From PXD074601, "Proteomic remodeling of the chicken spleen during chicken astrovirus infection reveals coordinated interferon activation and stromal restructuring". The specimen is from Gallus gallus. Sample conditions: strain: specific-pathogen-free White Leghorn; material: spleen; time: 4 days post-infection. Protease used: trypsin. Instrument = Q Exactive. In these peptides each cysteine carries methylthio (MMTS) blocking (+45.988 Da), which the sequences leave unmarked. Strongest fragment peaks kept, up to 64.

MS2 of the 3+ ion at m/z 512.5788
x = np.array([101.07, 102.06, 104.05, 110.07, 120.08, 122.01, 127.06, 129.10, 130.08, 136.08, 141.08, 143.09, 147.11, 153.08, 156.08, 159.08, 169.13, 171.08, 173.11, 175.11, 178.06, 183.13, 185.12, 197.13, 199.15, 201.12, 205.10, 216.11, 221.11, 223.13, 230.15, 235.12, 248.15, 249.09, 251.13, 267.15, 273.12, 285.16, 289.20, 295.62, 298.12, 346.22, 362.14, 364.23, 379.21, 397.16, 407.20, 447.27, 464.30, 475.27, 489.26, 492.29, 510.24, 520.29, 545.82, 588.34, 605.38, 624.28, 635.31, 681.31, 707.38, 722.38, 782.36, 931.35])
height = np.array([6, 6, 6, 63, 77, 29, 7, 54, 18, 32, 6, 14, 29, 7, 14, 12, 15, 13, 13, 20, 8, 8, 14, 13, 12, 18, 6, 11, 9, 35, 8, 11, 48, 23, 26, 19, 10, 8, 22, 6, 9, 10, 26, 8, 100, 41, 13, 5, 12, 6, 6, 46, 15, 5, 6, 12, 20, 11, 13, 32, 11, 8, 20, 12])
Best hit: IQHILCTGNLCTK
Chance of being right: 0.99
Close rivals: nothing close
Elemental formula: C63H110N18O18S4
Matched intensity: 36%
Bonds covered: 9 of 12
Marked peaks: 101.07 (imm. Q); 110.07 (imm. H); 147.11 (y1); 230.15 (y2-H2O); 273.12 (int TGN); 285.16 (int GNL); 379.21 (b3); 397.16 (y3); 464.30 (a4); 475.27 (b4-NH3); 492.29 (b4); 510.24 (y4); 605.38 (b5); 624.28 (y5); 681.31 (y6); 782.36 (y7); 931.35 (y8)